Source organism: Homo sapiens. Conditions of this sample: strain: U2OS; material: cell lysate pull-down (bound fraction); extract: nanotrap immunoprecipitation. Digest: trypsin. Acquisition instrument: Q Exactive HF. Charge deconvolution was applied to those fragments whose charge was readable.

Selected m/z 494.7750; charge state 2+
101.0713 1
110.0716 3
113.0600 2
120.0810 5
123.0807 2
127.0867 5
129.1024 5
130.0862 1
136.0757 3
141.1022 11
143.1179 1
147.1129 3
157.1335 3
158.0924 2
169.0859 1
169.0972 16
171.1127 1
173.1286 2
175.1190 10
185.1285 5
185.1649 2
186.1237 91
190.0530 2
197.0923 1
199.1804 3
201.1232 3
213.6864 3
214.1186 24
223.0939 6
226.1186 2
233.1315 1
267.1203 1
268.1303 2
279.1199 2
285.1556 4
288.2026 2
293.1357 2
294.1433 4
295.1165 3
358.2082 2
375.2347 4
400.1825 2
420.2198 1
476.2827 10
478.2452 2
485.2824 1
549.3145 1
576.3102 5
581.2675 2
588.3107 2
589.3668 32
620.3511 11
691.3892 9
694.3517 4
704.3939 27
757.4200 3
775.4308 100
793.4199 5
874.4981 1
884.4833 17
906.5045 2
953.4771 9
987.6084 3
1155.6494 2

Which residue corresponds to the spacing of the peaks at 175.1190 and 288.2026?
The separation is 113.0836, consistent with leucine or isoleucine (L/I) at residue mass 113.0841.

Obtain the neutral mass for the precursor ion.
987.535 Da, where the mass equals 2 times (m/z − 1.00728).

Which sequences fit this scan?
  NVADLTSLR (confidence 99%)

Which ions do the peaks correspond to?
775.4308 -> y7, 186.1237 -> a2, 589.3668 -> y5, 704.3939 -> y6, 214.1186 -> b2, 175.1190 -> y1, 476.2827 -> y4, 375.2347 -> y3, 285.1556 -> b3, 757.4200 -> y7-H2O, 201.1232 -> int(SL), 173.1286 -> int(SL-CO), 268.1303 -> b3-NH3, 158.0924 -> y1-NH3, 400.1825 -> b4, 288.2026 -> y2, 358.2082 -> y3-NH3, 143.1179 -> int(VA-CO), 171.1127 -> int(VA), 874.4981 -> y8, 197.0923 -> b2-NH3